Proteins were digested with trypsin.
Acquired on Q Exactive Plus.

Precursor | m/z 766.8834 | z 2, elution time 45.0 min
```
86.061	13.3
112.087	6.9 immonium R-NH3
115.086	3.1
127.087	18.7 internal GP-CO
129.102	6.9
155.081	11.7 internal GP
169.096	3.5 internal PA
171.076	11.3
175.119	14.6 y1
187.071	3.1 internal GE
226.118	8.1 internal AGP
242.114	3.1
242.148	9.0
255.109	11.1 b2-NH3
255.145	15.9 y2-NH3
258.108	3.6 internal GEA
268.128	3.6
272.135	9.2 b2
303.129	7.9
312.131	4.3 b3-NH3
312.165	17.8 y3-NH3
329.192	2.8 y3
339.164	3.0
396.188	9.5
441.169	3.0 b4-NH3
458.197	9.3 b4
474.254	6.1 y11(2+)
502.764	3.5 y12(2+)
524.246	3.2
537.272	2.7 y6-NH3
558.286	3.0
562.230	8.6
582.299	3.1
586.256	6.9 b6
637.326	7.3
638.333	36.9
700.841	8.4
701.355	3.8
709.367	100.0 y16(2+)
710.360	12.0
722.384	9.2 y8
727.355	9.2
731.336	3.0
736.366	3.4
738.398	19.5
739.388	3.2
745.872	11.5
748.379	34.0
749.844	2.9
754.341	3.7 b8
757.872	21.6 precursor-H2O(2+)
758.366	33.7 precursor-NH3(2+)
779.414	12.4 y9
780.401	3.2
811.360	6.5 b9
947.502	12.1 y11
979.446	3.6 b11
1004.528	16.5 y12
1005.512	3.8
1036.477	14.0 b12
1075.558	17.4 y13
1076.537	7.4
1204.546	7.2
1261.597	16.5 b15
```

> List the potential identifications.
DRGEAGPAGPAGPAGPR
Estimated confidence: 0.99
Competing matches: none found

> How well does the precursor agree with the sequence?
Theoretical m/z = 766.8819, thus error = +2.0 ppm.

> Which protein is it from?
Collagen alpha-2(I) chain (COL1A2, P02465, Bos taurus), residues 690 to 706; the same sequence is also encoded elsewhere (other genes: 2).

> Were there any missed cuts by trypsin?
The missed-cleavage count is 1, with no cut after R2.

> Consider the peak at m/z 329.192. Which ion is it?
The peak at m/z 329.192 is y3: the last 3 residues (GPR), charge 1+.